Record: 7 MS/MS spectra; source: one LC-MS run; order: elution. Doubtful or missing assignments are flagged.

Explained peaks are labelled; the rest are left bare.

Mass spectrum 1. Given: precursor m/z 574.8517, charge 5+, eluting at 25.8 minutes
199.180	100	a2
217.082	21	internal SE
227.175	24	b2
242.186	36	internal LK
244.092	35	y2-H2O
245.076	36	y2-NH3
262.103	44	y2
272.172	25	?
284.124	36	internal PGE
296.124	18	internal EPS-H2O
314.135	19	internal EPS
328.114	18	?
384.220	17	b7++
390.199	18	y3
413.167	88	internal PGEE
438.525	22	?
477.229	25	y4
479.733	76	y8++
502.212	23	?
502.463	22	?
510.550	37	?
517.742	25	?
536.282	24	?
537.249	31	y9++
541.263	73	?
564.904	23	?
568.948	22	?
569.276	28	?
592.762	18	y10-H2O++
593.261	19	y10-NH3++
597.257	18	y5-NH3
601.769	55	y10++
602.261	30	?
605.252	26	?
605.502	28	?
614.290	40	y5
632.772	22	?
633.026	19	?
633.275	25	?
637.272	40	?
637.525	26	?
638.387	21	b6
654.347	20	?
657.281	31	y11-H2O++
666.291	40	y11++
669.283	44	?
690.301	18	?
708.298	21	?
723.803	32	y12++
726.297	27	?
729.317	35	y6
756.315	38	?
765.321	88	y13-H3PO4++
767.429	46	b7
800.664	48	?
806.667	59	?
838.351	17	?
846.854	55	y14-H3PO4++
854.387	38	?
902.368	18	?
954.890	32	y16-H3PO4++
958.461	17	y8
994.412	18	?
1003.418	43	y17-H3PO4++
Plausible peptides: {"LLKPGEEPSEYT[Phospho]DEEDTKDHSKQD": "90%", "LLKPGEEPS[Phospho]EYTDEEDTKDHSKQD": "5%"}
Too few site-determining ions to place the modification firmly.
Cleavages seen: 13 of 23

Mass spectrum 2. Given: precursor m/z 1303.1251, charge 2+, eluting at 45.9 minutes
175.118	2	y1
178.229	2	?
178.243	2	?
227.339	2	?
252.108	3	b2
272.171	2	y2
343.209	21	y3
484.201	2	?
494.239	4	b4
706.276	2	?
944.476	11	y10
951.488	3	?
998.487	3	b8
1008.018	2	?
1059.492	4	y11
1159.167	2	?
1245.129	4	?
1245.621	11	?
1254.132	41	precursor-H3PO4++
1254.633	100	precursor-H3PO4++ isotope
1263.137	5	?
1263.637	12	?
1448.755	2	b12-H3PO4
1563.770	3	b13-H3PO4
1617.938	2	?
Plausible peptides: {"HNIEIEYVPRKS[Phospho]DAGISSADAPR": "90%"}
Cleavages seen: 8 of 22

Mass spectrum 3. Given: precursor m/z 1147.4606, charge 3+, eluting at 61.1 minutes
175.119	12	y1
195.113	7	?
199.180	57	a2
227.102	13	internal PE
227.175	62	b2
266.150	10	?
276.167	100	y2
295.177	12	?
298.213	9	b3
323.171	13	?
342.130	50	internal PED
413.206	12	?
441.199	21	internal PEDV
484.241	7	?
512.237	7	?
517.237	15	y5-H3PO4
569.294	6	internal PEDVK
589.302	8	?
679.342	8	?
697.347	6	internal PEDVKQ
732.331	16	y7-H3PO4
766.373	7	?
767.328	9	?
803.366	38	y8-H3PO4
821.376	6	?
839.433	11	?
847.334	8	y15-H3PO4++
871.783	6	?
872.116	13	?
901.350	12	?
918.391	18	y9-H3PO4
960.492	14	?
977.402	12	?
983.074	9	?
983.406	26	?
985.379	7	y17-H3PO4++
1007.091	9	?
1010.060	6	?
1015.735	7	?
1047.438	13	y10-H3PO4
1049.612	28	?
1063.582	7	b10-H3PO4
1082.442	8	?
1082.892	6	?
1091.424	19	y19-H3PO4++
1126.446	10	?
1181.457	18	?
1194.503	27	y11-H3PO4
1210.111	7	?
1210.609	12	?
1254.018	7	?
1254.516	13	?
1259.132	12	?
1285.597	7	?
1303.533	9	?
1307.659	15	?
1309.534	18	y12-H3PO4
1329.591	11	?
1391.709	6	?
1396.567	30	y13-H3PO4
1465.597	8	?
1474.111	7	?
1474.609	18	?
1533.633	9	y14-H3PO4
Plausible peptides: {"LLAPEDVKQS[Phospho]PDEFC[Carbamidomethyl]HSDFEDASQGS[Phospho]DTR": "90%", "LLAPEDVKQS[Phospho]PDEFC[Carbamidomethyl]HSDFEDAS[Phospho]QGSDTR": "5%"}
Too few site-determining ions to place the modification firmly.
Cleavages seen: 4 of 28

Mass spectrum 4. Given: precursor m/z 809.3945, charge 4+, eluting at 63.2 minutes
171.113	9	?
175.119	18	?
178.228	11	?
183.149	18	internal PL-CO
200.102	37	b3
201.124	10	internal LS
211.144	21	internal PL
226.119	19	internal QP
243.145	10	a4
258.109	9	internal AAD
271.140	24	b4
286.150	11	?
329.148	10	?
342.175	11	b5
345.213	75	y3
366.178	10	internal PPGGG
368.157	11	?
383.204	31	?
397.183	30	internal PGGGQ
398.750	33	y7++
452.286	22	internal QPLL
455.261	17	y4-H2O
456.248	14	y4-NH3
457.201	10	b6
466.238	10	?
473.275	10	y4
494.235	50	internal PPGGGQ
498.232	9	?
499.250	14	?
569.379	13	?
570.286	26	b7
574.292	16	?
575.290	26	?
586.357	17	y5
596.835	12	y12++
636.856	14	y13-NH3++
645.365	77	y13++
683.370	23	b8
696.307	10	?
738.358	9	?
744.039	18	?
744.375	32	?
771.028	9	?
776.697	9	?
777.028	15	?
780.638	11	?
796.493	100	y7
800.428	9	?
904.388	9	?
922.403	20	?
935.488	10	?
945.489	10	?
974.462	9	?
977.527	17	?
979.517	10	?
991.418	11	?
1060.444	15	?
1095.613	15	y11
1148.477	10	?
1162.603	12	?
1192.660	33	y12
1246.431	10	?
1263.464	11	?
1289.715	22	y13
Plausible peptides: {"GAAAADLLSSS[Phospho]PESQHGGTQPPGGGQPLLQPTK": "55%", "GAAAADLLSS[Phospho]SPESQHGGTQPPGGGQPLLQPTK": "10%", "GAAAADLLSSSPES[Phospho]QHGGTQPPGGGQPLLQPTK": "10%", "GAAAADLLS[Phospho]SSPESQHGGTQPPGGGQPLLQPTK": "10%"}
Too few site-determining ions to place the modification firmly.

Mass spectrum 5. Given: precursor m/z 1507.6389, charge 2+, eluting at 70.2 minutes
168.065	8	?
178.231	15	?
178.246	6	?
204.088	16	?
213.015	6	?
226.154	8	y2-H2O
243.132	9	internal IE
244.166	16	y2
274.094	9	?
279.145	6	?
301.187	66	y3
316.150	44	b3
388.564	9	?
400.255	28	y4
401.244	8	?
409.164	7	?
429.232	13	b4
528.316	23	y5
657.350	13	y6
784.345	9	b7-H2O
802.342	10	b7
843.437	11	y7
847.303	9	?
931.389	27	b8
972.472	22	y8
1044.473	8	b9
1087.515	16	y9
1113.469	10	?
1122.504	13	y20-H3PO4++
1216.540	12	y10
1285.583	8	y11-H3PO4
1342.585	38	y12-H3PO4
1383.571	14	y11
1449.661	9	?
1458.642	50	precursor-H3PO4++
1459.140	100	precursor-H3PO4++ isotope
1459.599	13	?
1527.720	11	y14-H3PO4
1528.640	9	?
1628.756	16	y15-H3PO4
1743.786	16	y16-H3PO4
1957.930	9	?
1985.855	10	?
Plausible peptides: {"SDLIEDEELEDTGKGS[Phospho]EDEWEQVGPK": "99%"}
Cleavages seen: 15 of 25

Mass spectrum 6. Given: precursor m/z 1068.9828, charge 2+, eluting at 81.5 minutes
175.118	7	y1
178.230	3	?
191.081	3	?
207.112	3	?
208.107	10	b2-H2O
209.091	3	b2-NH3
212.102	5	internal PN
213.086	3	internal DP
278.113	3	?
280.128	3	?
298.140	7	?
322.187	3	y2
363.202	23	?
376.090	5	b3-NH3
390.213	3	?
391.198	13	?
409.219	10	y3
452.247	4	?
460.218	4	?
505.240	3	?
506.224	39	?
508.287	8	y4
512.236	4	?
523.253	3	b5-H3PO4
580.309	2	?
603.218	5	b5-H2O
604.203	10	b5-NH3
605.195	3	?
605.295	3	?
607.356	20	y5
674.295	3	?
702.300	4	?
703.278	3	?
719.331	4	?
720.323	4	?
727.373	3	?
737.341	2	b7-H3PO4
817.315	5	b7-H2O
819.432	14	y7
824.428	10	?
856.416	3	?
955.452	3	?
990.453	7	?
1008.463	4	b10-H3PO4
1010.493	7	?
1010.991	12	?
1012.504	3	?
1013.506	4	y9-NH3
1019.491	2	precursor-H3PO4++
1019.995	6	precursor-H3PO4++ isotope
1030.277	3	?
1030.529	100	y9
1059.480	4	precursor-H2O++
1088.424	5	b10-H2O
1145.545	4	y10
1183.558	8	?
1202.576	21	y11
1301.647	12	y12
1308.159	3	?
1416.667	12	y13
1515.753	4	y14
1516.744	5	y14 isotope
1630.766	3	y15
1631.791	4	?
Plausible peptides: {"QPS[Phospho]LDVDVGDPNPDVVSFR isolated at M+1": "90%"}
Cleavages seen: 13 of 18

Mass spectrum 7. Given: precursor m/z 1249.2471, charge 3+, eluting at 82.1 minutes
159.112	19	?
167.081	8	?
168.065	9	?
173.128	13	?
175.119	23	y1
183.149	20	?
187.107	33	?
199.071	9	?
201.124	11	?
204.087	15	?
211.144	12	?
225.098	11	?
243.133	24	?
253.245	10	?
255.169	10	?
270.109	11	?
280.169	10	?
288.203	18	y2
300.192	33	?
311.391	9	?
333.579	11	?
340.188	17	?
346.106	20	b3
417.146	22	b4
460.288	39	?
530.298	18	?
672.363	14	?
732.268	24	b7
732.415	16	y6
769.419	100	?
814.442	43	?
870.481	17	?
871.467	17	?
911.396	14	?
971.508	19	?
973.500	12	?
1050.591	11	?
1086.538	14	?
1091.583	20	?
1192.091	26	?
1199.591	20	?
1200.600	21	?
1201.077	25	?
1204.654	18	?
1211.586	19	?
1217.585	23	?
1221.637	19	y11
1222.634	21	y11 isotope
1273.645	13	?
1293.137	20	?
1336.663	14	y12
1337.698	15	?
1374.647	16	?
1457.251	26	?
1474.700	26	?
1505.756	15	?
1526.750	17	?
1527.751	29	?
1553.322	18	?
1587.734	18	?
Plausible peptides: {"[Acetyl]-GDMANNSVAYS[Phospho]GVKNSLKEANHDGDFGITLTELR": "25%", "[Acetyl]-GDMANNSVAYSGVKNS[Phospho]LKEANHDGDFGITLTELR": "25%", "[Acetyl]-GDMANNSVAY[Phospho]SGVKNSLKEANHDGDFGITLTELR": "5%"}
Too few site-determining ions to place the modification firmly.

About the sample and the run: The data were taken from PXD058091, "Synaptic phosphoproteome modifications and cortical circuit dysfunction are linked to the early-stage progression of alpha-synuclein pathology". Sample organism: Mus musculus. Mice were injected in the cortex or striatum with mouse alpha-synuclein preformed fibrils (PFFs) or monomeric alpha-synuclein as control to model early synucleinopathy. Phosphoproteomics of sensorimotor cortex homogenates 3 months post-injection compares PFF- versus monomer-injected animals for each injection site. Experimental condition: strain: C57; material: sensorimotor cortex homogenate; treatment: alpha-synuclein preformed fibrils; time: 3 months post-injection; extract: phosphopeptide enrichment (PolyMAC). Proteolysis was carried out with trypsin. Peptides were fragmented with HCD and the spectra were recorded on Orbitrap Fusion Lumos.